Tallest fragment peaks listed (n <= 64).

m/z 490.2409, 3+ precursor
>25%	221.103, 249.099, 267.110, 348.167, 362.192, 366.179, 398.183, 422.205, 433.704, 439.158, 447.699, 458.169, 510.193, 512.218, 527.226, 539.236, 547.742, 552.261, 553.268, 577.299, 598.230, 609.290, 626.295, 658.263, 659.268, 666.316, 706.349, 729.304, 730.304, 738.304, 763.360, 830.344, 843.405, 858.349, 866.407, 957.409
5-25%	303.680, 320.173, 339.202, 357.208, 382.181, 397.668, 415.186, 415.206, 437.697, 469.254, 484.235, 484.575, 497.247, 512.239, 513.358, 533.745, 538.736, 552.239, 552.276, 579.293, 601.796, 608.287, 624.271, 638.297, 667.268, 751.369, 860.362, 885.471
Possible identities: {"EHVPYHEMAEVK": "90%"}
Modifications: none; Mass error: +13.1 ppm; Matched intensity: 46%; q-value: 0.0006; Order not shown by the fragments: E1-H2, P4-Y5, E10-K12
Marked peaks: 577.299 = y5 | 706.349 = y6 +E | 843.405 = y7 +H | 422.205 = y7^2 | 552.261 = y9^2 +PY | 601.796 = y10^2 +V | 267.110 = b2 +EH | 366.179 = b3 +V | 626.295 = b5 +PY | 763.360 = b6 +H | 382.181 = b6^2 | 512.218 = b8^2 +EM | 547.742 = b9^2 +A | 357.208 = y3-18 | 249.099 = b2-18 | 348.167 = b3-18 | 608.287 = b5-18 | 437.697 = b7-18^2 | 538.736 = b9-18^2 | 484.235 = parent-18^3 | 398.183 = PYH internal | 527.226 = PYHE internal | 658.263 = PYHEM internal | 729.304 = PYHEMA internal

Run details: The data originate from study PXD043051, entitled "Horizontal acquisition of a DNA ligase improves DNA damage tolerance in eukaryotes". Sample from Adineta vaga. The proteins had been digested by trypsin. Spectra were acquired on timsTOF Pro.